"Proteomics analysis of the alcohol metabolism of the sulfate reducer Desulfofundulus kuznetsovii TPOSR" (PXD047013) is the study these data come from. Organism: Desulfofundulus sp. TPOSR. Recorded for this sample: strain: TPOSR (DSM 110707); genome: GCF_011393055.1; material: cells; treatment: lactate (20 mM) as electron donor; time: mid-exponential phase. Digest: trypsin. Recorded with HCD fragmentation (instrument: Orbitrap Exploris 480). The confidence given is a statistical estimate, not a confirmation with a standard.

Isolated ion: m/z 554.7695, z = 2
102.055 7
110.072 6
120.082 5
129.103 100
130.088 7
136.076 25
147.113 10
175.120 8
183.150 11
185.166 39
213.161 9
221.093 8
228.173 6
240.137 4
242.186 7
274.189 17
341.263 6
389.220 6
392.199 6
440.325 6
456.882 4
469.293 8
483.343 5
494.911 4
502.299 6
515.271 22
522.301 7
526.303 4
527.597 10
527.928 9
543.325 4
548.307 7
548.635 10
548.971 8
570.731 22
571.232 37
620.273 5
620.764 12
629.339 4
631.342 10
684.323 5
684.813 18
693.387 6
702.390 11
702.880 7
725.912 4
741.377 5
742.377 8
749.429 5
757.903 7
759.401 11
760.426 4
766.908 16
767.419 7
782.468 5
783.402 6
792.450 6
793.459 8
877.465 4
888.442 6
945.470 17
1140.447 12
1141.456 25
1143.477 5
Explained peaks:
175.120	y1
274.189	y2
389.220	y3
502.299	y4
631.342	y5
759.401	y6
888.442	y7
945.470	y8
221.093	b2
742.377	y6-NH3
102.055	immonium E
136.076	immonium Y
What it could be:
- YGEQEIDVR	99%
Modifications: none
Elemental formula: C47H73N13O18
Monoisotopic mass: 1107.5197 Da
Precursor error: +4.3 ppm
Matched intensity: 19%
Cleavages seen: 8 of 8
Precursor neutral mass: 1107.524 Da